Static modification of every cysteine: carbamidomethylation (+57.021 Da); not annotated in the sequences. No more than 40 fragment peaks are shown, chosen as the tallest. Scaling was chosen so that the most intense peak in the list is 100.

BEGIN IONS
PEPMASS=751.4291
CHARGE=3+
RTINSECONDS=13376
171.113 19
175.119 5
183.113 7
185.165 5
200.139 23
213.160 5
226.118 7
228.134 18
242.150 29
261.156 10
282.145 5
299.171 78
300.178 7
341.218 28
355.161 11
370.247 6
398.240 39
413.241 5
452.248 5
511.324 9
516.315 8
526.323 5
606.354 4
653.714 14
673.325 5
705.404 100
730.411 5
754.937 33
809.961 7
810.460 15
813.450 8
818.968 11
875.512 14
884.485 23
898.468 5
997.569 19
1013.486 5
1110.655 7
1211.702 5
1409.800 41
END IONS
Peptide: none found
Neutral mass: 2251.265 Da

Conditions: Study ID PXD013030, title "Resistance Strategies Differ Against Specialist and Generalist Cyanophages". Experimental condition: organism: Synechococcus; treatment: cyanophage infection. Enzyme: trypsin. For these measurements the instrument was Q Exactive and fragmentation was done by HCD.